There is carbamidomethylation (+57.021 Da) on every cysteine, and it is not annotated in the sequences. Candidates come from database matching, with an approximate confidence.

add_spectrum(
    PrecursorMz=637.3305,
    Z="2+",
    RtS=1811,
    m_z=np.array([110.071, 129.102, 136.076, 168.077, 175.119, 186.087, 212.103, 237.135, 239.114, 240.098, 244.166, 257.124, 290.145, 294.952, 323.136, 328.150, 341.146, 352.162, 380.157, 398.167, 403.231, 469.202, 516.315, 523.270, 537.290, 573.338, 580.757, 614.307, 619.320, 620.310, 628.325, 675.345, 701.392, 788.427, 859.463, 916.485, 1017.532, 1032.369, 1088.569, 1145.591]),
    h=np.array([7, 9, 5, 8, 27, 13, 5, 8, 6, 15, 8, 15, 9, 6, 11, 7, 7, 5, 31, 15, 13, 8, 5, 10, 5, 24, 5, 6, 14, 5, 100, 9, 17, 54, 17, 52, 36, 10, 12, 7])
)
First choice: QGATGASQGLLDR, 0.99
PTMs: none
Chemical formula: C51H88N18O20
Calculated mass: 1272.6422 Da
Error: +3.3 ppm
Share of listed intensity explained: 73%
Backbone bonds with an ion: 12 of 12
From protein: Syndecan-1 (SDC1, P18827)
Residues: 237-249
Taxon: Homo sapiens
Residues the ladder does not order: none
Annotated peaks:
mz,ion
168.077,b2-H2O
175.119,y1
186.087,b2
239.114,b3-H2O
240.098,b3-NH3
257.124,b3
290.145,y2
341.146,b4-NH3
398.167,b5-NH3
403.231,y3
469.202,b6-NH3
516.315,y4
573.338,y5
628.325,parent-H2O^2
701.392,y6
788.427,y7
859.463,y8
916.485,y9
1017.532,y10
1088.569,y11
1145.591,y12

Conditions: Organism of origin: Homo sapiens. Ions fragmented via HCD.